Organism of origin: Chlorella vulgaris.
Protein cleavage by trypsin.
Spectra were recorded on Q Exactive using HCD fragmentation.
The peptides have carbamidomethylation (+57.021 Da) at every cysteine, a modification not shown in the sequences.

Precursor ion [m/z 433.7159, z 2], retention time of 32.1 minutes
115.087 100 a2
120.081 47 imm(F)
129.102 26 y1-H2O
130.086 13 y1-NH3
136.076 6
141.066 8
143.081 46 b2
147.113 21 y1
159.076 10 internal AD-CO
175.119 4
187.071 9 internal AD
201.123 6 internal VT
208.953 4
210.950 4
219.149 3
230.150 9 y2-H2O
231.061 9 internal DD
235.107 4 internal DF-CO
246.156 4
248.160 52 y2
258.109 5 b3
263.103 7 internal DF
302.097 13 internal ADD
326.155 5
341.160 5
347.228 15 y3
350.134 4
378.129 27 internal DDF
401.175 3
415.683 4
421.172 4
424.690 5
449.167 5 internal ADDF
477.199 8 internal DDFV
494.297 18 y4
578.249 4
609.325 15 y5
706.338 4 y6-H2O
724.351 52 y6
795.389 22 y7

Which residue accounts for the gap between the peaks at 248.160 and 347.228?
The gap equals 99.068 and corresponds to valine (V), which has a residue mass of 99.068.

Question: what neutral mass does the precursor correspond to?
Evaluating 2 × (m/z − 1.00728) gives 865.417 Da.

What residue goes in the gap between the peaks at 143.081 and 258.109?
The gap comes to 115.028. The residue that fits is aspartate (D), residue mass 115.027.

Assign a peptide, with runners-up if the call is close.
AADDFVTK - 0.99

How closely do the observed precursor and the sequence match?
Theoretical m/z = 433.7164, thus error = -1.0 ppm.

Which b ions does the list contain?
b2 and b3.

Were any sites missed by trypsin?
No, none.

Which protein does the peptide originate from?
Uncharacterized protein (D9Q98_003391, A0A9D4YZD9), residues 162 to 169.